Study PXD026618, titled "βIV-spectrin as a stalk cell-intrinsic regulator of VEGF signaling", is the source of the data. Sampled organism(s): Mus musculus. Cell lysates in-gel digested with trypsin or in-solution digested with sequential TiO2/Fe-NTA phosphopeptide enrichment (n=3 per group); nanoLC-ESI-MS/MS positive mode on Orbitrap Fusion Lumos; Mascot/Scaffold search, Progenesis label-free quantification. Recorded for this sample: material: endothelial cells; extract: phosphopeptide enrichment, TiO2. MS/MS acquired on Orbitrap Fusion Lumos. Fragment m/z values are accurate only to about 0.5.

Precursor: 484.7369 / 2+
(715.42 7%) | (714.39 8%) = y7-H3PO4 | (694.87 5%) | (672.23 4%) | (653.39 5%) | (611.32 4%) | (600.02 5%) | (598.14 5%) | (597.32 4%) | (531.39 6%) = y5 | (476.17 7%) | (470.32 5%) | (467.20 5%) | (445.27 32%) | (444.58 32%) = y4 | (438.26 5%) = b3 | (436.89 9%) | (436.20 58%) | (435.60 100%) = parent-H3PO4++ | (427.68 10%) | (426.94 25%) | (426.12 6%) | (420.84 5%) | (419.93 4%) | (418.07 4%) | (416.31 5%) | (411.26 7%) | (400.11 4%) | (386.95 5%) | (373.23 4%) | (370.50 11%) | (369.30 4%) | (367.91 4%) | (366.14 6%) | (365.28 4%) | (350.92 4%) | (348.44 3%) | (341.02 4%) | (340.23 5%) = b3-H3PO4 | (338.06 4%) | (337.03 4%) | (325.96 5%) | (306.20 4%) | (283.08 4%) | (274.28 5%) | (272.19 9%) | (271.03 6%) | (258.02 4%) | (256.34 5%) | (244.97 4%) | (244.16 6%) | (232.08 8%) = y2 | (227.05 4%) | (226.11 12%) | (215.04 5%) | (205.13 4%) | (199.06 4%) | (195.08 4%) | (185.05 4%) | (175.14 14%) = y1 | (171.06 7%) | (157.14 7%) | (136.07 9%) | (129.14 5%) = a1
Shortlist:
- RNS(ph)SLVGR 0.55
- RNSS(ph)LVGR 0.45
The doubt is over which residue is modified.
Protein match: Dedicator of cytokinesis protein 7 (Dock7, Q8R1A4); Location: 437-444; Taxon: Mus musculus